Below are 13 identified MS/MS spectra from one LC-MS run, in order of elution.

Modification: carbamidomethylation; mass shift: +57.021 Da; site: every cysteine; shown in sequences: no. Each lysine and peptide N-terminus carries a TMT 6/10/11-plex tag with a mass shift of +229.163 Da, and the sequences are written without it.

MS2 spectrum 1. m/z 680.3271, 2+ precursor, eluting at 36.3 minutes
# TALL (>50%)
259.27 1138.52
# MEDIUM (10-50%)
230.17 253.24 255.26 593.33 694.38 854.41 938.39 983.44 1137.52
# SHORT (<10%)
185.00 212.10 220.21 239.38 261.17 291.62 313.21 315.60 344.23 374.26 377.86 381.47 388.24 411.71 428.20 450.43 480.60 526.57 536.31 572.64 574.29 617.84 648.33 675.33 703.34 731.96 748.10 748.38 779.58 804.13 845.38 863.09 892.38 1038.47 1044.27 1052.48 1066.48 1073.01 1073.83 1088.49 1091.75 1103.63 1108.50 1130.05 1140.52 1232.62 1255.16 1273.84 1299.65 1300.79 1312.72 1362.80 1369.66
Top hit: M[Oxidation]ECTGCK - fairly high
Calculated mass: 1358.6398 Da
Mass error: -0.1 ppm
Share of listed intensity explained: 14%
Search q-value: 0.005
Neutral mass: 1358.640 Da
Annotated peaks: 536.31 y2, 593.33 y3, 694.38 y4, 854.41 y5, 983.44 y6, 648.33 precursor-CH4SO++, 230.17 tag ion

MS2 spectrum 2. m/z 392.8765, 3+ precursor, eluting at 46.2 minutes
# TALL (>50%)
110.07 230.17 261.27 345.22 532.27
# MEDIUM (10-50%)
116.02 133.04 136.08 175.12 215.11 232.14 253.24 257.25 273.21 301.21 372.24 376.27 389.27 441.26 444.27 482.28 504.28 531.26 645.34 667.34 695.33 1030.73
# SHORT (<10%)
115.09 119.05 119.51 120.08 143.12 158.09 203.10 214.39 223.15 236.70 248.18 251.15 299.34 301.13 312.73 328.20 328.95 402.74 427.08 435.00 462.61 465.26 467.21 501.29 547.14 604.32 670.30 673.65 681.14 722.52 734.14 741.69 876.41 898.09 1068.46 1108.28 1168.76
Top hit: AACYHLGR - high
Calculated mass: 1175.6073 Da
Mass error: +0.4 ppm
Share of listed intensity explained: 62%
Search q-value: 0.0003
Neutral mass: 1175.608 Da
Annotated peaks: 175.12 y1, 232.14 y2, 345.22 y3, 482.28 y4, 645.34 y5, 876.41 y7, 301.21 b1, 372.24 b2, 532.27 b3, 695.33 b4, 158.09 y1-NH3, 215.11 y2-NH3, 328.20 y3-NH3, 465.26 y4-NH3, 273.21 a1, 504.28 a3, 667.34 a4, 223.15 internal-HL-CO, 251.15 internal-HL, 301.13 internal-YH, 110.07 imm(H), 133.04 imm(C(cam)), 136.08 imm(Y), 230.17 tag ion

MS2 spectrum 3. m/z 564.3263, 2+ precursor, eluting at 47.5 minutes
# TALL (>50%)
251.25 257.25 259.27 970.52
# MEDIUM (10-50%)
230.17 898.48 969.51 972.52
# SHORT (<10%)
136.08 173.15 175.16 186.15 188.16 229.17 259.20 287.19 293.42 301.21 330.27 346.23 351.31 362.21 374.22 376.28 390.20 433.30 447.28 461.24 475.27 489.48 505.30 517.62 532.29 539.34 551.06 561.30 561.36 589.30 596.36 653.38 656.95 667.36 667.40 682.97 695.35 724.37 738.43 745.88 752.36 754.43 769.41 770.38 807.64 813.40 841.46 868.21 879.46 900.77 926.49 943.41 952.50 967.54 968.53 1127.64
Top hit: GSTGYGK - fairly high
Calculated mass: 1126.6388 Da
Mass error: -0.7 ppm
Share of listed intensity explained: 19%
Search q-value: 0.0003
Neutral mass: 1126.638 Da
Annotated peaks: 376.28 y1, 433.30 y2, 596.36 y3, 653.38 y4, 754.43 y5, 841.46 y6, 287.19 b1, 374.22 b2, 475.27 b3, 532.29 b4, 695.35 b5, 259.20 a1, 346.23 a2, 447.28 a3, 667.36 a5, 1127.64 precursor, 136.08 imm(Y), 230.17 tag ion

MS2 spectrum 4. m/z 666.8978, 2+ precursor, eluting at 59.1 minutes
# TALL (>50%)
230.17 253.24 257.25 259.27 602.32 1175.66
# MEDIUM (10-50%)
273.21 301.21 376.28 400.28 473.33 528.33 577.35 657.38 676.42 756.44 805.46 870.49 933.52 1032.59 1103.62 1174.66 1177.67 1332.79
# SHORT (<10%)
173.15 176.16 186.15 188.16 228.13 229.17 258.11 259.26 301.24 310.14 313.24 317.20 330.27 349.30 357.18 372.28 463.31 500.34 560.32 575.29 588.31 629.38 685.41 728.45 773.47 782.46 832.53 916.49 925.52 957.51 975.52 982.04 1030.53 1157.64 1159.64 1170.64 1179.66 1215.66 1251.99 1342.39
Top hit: AVQEVNSK - high
Calculated mass: 1331.7815 Da
Mass error: -0.3 ppm
Share of listed intensity explained: 38%
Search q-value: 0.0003
Neutral mass: 1331.781 Da
Annotated peaks: 376.28 y1, 463.31 y2, 577.35 y3, 676.42 y4, 805.46 y5, 933.52 y6, 1032.59 y7, 301.21 b1, 400.28 b2, 528.33 b3, 657.38 b4, 756.44 b5, 870.49 b6, 957.51 b7, 560.32 y3-NH3, 916.49 y6-NH3, 273.21 a1, 372.28 a2, 500.34 a3, 629.38 a4, 728.45 a5, 1332.79 precursor, 357.18 internal-VQE, 230.17 tag ion

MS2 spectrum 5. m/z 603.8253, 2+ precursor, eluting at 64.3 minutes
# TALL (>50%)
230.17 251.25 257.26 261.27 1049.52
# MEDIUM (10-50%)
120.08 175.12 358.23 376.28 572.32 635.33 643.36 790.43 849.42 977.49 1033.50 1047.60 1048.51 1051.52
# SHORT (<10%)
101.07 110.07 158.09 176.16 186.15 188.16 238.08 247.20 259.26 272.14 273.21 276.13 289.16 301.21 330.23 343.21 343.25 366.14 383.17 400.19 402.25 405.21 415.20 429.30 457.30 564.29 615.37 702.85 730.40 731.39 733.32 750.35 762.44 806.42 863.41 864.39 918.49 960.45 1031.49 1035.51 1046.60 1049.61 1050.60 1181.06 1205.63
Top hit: QVDAFQNR - high
Calculated mass: 1205.6356 Da
Mass error: +0.4 ppm
Share of listed intensity explained: 37%
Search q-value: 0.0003
Neutral mass: 1205.636 Da
Annotated peaks: 175.12 y1, 289.16 y2, 564.29 y4, 635.33 y5, 750.35 y6, 849.42 y7, 358.23 b1, 457.30 b2, 572.32 b3, 643.36 b4, 790.43 b5, 918.49 b6, 158.09 y1-NH3, 272.14 y2-NH3, 400.19 y3-NH3, 733.32 y6-NH3, 330.23 a1, 429.30 a2, 615.37 a4, 762.44 a5, 101.07 imm(Q), 120.08 imm(F), 230.17 tag ion

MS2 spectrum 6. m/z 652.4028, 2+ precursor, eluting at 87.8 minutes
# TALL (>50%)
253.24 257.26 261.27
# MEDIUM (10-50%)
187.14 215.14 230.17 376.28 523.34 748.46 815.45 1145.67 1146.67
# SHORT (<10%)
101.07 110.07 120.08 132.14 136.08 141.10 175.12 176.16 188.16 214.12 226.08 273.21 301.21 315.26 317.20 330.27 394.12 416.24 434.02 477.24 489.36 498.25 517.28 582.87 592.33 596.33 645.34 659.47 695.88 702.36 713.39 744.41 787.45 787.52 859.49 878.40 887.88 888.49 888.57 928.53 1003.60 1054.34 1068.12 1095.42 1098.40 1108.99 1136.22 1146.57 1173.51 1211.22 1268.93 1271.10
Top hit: ADTQGIIK - high
Calculated mass: 1302.7913 Da
Mass error: -0.2 ppm
Share of listed intensity explained: 25%
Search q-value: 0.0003
Neutral mass: 1302.791 Da
Annotated peaks: 376.28 y1, 489.36 y2, 659.47 y4, 787.52 y5, 888.57 y6, 1003.60 y7, 301.21 b1, 416.24 b2, 517.28 b3, 645.34 b4, 702.36 b5, 815.45 b6, 928.53 b7, 273.21 a1, 787.45 a6, 101.07 imm(Q), 230.17 tag ion

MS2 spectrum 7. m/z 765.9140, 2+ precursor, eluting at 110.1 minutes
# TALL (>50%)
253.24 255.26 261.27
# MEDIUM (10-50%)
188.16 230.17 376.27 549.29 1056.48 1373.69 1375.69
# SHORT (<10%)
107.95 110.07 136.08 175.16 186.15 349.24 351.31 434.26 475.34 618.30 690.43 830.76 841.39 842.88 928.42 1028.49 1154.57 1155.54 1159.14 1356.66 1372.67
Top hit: FGDYESQVK - high
Calculated mass: 1529.8132 Da
Mass error: +0.2 ppm
Share of listed intensity explained: 27%
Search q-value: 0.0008
Neutral mass: 1529.813 Da
Annotated peaks: 376.27 y1, 475.34 y2, 690.43 y4, 1154.57 y8, 434.26 b2, 549.29 b3, 841.39 b5, 928.42 b6, 1056.48 b7, 1155.54 b8, 349.24 a1, 136.08 imm(Y), 230.17 tag ion

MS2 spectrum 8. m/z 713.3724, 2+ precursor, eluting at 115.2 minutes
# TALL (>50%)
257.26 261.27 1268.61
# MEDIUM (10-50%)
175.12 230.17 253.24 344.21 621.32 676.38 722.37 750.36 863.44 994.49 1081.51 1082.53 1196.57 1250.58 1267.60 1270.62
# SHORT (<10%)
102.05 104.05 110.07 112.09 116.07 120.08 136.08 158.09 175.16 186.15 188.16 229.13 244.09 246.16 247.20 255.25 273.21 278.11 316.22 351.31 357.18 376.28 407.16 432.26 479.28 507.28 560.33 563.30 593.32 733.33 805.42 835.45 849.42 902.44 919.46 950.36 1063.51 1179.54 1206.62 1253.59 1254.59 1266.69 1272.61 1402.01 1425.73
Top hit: NYNELMSVAR - high
Calculated mass: 1424.7285 Da
Mass error: +1.2 ppm
Share of listed intensity explained: 44%
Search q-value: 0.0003
Neutral mass: 1424.730 Da
Annotated peaks: 175.12 y1, 246.16 y2, 432.26 y4, 563.30 y5, 676.38 y6, 805.42 y7, 919.46 y8, 1082.53 y9, 344.21 b1, 507.28 b2, 621.32 b3, 750.36 b4, 863.44 b5, 994.49 b6, 1081.51 b7, 158.09 y1-NH3, 229.13 y2-NH3, 902.44 y8-NH3, 733.33 b4-NH3, 1063.51 b7-H2O, 316.22 a1, 479.28 a2, 593.32 a3, 722.37 a4, 835.45 a5, 1425.73 precursor, 357.18 internal-NEL, 407.16 internal-YNE, 102.05 imm(E), 104.05 imm(M), 112.09 imm(R-NH3), 136.08 imm(Y), 230.17 tag ion

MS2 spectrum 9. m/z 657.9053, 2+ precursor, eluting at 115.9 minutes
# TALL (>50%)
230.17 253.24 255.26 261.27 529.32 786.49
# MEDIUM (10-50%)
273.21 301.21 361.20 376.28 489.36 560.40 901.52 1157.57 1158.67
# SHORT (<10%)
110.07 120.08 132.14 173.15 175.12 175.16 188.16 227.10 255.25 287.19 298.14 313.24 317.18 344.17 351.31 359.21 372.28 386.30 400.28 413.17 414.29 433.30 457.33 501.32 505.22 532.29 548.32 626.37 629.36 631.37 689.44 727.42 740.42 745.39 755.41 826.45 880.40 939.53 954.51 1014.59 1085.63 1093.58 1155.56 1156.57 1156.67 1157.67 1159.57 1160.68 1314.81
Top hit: AIDPEALK - high
Calculated mass: 1313.7960 Da
Mass error: -0.0 ppm
Share of listed intensity explained: 40%
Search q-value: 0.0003
Neutral mass: 1313.796 Da
Annotated peaks: 376.28 y1, 489.36 y2, 560.40 y3, 689.44 y4, 786.49 y5, 901.52 y6, 301.21 b1, 414.29 b2, 529.32 b3, 626.37 b4, 755.41 b5, 826.45 b6, 273.21 a1, 386.30 a2, 501.32 a3, 727.42 a5, 1314.81 precursor, 298.14 internal-PEA, 413.17 internal-DPEA, 230.17 tag ion

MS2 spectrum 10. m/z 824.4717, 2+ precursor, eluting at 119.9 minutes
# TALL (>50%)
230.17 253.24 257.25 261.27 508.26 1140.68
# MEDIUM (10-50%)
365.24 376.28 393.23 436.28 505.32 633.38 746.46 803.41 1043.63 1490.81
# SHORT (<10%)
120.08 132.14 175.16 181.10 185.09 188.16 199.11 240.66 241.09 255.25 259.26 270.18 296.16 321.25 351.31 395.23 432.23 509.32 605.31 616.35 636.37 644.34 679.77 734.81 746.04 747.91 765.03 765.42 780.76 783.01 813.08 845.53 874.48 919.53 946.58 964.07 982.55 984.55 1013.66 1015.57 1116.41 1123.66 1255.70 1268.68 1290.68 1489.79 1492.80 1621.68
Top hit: YDPPTVLQEK - high
Calculated mass: 1646.9285 Da
Mass error: +0.2 ppm
Share of listed intensity explained: 53%
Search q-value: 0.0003
Neutral mass: 1646.929 Da
Annotated peaks: 376.28 y1, 505.32 y2, 633.38 y3, 746.46 y4, 845.53 y5, 946.58 y6, 1043.63 y7, 1140.68 y8, 1255.70 y9, 393.23 b1, 508.26 b2, 605.31 b3, 803.41 b5, 1015.57 b7, 616.35 y3-NH3, 1123.66 y8-NH3, 365.24 a1, 181.10 internal-PT-H2O, 199.11 internal-PT, 296.16 internal-PPT, 395.23 internal-PPTV, 636.37 internal-PPTVLQ, 230.17 tag ion

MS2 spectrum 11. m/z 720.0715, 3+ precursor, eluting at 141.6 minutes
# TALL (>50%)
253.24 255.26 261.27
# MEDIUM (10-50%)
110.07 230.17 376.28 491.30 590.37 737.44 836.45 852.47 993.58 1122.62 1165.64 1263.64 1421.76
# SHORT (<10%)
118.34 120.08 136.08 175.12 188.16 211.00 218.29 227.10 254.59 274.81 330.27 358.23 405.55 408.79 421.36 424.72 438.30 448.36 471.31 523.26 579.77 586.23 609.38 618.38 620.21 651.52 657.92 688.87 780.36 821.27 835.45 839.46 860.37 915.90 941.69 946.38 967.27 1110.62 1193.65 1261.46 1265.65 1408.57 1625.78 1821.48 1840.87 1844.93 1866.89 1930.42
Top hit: GKFSDEAIDFVDK - high
Calculated mass: 2157.1926 Da
Mass error: +0.0 ppm
Share of listed intensity explained: 33%
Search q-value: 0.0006
Neutral mass: 2157.193 Da
Annotated peaks: 376.28 y1, 491.30 y2, 590.37 y3, 737.44 y4, 852.47 y5, 1165.64 y8, 993.58 b5, 1122.62 b6, 1193.65 b7, 1421.76 b9, 1263.64 y9-NH3, 120.08 imm(F), 230.17 tag ion

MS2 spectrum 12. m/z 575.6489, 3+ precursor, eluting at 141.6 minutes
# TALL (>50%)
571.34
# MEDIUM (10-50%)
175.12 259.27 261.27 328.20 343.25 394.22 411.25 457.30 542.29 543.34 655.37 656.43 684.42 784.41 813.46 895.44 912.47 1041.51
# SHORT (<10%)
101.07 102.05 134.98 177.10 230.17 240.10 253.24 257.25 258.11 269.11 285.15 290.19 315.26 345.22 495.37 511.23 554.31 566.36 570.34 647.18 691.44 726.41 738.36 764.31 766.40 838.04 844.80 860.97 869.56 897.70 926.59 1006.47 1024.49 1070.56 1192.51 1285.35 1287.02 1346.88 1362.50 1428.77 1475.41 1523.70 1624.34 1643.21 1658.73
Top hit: INNLEQELMHVR - high
Calculated mass: 1723.9242 Da
Mass error: +0.4 ppm
Share of listed intensity explained: 66%
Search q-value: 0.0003
Neutral mass: 1723.925 Da
Annotated peaks: 175.12 y1, 411.25 y3, 542.29 y4, 655.37 y5, 784.41 y6, 912.47 y7, 1041.51 y8, 343.25 b1, 457.30 b2, 571.34 b3, 684.42 b4, 813.46 b5, 1070.56 b7, 394.22 y3-NH3, 766.40 y6-H2O, 895.44 y7-NH3, 1024.49 y8-NH3, 554.31 b3-NH3, 315.26 a1, 543.34 a3, 656.43 a4, 240.10 internal-EQ-H2O, 258.11 internal-EQ, 269.11 internal-MH, 511.23 internal-ELMH, 101.07 imm(Q), 102.05 imm(E), 230.17 tag ion

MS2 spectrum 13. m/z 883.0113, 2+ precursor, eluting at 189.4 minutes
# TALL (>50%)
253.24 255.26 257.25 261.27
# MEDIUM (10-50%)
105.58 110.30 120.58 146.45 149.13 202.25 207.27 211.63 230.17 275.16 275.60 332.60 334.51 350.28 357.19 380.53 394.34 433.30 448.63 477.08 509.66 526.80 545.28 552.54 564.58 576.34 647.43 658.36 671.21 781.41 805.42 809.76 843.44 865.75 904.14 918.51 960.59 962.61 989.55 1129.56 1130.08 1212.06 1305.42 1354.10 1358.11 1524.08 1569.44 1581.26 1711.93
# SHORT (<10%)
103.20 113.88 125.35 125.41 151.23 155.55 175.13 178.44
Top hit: EGEIFLAELTGK - high
Calculated mass: 1764.0075 Da
Mass error: +0.3 ppm
Share of listed intensity explained: 20%
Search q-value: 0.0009
Neutral mass: 1764.008 Da
Annotated peaks: 433.30 y2, 647.43 y4, 960.59 y7, 545.28 b3, 658.36 b4, 805.42 b5, 918.51 b6, 989.55 b7, 230.17 tag ion

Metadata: Species sampled: Mytilus galloprovincialis. The proteins had been digested by trypsin. MS/MS acquired on LTQ Orbitrap Elite.